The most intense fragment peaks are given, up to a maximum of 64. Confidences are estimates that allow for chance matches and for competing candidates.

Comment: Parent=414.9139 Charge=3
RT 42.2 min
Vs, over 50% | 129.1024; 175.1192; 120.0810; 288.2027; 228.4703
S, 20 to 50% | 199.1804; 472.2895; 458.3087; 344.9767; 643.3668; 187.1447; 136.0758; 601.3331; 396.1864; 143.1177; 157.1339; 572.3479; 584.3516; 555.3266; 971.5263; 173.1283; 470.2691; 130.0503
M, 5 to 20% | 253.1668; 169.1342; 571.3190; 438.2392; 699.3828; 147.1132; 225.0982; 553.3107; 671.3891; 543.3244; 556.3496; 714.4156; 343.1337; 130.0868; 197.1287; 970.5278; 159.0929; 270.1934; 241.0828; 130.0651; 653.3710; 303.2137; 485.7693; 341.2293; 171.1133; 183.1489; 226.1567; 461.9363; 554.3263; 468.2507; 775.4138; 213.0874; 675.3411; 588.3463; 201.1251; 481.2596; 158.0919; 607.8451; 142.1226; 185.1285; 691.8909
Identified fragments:
175.1192 → y1
288.2027 → y2
458.3087 → y4
572.3479 → y5
270.1934 → b2
584.3516 → b6
671.3891 → b7
158.0919 → y1-NH3
555.3266 → y5-NH3
699.3828 → y7-NH3
253.1668 → b2-NH3
653.3710 → b7-H2O
Candidates:
- LRLGSGSNGLLR (confident, 99%)
Elemental formula: C52H95N19O16
Calculated mass: 1241.7204 Da
Precursor mass error: -0.4 ppm
Backbone bonds with an ion: 6 of 11
From protein: Sentrin-specific protease 2 (SENP2, Q9HC62)
Taxon: Homo sapiens
Neutral mass: 1241.720 Da
Order not fixed by the main ion series: L1-R2, L3-G6, G9-L10

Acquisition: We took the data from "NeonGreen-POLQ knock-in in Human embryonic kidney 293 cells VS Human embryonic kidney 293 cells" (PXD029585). Species sampled: Homo sapiens. Sample details: strain: HEK-293T; material: nuclear extract; extract: mNeonGreen-Trap immunoprecipitation. For digestion, trypsin was used. MS/MS on Orbitrap Exploris 480, fragmentation by HCD.